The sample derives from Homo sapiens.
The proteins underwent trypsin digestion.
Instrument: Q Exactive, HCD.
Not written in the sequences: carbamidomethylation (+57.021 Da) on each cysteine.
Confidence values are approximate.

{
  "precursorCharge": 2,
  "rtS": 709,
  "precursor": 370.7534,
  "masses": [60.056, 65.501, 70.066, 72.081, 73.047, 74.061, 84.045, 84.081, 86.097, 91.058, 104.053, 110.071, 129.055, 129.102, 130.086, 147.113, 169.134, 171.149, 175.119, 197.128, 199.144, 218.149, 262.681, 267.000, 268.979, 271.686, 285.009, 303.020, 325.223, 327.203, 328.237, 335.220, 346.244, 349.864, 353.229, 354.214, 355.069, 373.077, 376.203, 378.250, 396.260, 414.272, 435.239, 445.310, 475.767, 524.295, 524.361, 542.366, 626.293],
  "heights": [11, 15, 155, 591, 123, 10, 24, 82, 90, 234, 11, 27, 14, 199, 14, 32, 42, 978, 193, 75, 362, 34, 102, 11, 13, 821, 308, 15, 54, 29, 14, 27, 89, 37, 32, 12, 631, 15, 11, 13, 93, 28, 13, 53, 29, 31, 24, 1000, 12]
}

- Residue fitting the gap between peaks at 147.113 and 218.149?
  The gap is 71.036, which matches alanine (A), residue mass 71.037.

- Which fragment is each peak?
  {"147.113": "y1 +K", "218.149": "y2 +A", "346.244": "y3 +K", "445.310": "y4 +V", "542.366": "y5 +P", "271.686": "y5^2+", "199.144": "b2 +VV", "129.102": "y1-18", "130.086": "y1-17", "171.149": "a2", "169.134": "int VP-28", "197.128": "int VP", "325.223": "int PVK", "396.260": "int PVKA", "70.066": "Imm-P", "72.081": "Imm-V", "84.081": "Imm-K-17"}

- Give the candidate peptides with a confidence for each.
  VVPVKAK
Match confidence: 0.95

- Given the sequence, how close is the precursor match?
  We calculate m/z 370.7551, so the error is -4.5 ppm.

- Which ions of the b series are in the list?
  b2.